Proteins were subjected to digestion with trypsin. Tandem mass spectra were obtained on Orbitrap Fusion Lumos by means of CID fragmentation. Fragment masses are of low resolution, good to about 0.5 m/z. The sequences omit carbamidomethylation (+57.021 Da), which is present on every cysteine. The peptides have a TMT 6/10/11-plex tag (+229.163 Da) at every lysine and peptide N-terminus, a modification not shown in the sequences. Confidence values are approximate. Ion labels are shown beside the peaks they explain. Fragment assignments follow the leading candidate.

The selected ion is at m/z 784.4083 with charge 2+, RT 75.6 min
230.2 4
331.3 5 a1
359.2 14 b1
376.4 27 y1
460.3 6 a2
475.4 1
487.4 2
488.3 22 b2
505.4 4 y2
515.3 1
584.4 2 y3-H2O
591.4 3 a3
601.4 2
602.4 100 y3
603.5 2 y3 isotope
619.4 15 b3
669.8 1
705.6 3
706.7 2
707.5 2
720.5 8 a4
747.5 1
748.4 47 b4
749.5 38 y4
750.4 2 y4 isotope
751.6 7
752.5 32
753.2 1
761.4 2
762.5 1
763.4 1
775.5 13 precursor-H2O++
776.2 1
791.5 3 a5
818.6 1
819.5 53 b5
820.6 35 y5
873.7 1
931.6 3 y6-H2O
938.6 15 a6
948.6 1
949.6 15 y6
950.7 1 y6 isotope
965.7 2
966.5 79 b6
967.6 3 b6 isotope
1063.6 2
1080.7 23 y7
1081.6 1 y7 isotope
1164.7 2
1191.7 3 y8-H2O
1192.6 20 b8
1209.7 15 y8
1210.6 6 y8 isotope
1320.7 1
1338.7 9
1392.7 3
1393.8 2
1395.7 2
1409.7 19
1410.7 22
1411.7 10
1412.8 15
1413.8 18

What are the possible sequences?
EEMEAFPEK (confidence 99%)

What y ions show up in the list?
y1, y2, y3, y4, y5, y6, y7 and y8.

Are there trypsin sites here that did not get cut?
No, none.